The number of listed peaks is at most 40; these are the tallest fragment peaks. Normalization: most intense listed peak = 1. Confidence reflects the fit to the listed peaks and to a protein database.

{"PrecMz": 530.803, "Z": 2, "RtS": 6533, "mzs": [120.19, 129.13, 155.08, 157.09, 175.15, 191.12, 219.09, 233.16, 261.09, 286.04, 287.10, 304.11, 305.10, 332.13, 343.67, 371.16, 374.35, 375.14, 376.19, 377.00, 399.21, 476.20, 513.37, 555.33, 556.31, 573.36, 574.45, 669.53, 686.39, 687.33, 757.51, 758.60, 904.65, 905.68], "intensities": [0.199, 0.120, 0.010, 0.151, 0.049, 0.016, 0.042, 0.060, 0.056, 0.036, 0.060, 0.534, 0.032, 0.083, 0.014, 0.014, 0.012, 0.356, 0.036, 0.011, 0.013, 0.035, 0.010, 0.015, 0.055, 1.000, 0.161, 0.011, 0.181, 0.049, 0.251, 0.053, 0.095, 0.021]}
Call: (+43.01)-LFALPGMIR (probable, 90%)
Formula: C49H81N13O11S | Theoretical neutral mass: 1059.5899 Da | Intensity explained: 88% | Backbone bonds with an ion: 6 of 8 | Protein match: ATP synthase subunit delta (atpH, A9W2R4) | Location: 96-104 | Residues the ladder does not order: G6-I8
Matched peaks:
175.15,y(1)
476.20,y(4)
573.36,y(5)
686.39,y(6)
757.51,y(7)
904.65,y(8)
157.09,b(1)
304.11,b(2)
375.14,b(3)
556.31,y(5)-NH3
286.04,b(2)-H2O
129.13,a(1)
120.19,immonium F
376.19,b(3) 13C
574.45,y(5) 13C
687.33,y(6) 13C
758.60,y(7) 13C
905.68,y(8) 13C

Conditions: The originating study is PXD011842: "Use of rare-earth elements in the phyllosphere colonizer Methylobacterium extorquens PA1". The specimen is from Methylorubrum extorquens PA1. The study examines how rare-earth elements such as La3+ regulate methanol dehydrogenases and other proteins in the phyllosphere bacterium Methylobacterium extorquens PA1. Proteomes of bacteria recovered from Arabidopsis thaliana leaves (in planta) were compared with those of bacteria grown on plates, and La3+-regulated proteins were identified in defined media. Protein cleavage by trypsin. Spectra from Orbitrap Fusion, fragmentation method HCD. The fragment scans are low resolution (about ±0.5 m/z).